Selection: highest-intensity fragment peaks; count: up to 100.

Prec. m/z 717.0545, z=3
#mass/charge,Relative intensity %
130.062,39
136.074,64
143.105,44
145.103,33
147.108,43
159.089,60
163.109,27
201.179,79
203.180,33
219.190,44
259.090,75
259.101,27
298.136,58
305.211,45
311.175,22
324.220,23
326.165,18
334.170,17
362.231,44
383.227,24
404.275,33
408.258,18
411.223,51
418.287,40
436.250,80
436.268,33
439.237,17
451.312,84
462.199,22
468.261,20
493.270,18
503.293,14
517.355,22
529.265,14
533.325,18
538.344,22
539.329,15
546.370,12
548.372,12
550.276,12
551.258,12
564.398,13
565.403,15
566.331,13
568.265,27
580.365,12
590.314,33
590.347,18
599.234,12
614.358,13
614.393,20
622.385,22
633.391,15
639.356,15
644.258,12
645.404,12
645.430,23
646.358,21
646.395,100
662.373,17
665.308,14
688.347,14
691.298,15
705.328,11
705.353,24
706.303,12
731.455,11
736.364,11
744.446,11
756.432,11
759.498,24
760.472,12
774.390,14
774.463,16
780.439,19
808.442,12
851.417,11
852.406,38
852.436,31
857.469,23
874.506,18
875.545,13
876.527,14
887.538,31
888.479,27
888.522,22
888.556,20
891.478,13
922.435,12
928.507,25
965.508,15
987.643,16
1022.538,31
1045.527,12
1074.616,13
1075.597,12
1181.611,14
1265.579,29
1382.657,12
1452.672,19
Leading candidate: [+304.2054]-MPLLEWFANEYK[+304.2054], 0.99
Precursor error: -5.7 ppm | Measured neutral mass: 2148.142 Da
Interpreted peaks: {"136.074": "Imm-Y", "159.089": "Imm-W", "408.258": "a1", "436.250": "b1", "451.312": "y1", "462.199": "int. FANE", "614.393": "y2", "639.356": "int. PLLEW", "646.395": "b3", "857.469": "y4", "888.522": "b5", "928.507": "y5", "1074.616": "b6"}

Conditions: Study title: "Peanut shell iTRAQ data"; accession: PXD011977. The sample material stems from Arachis hypogaea. The sample: run type: fraction series; material: shell; extract: high-pH reversed-phase peptide fraction; itraq channels: mixed treatment conditions. Protease for the digest: trypsin. Instrument | TripleTOF 5600.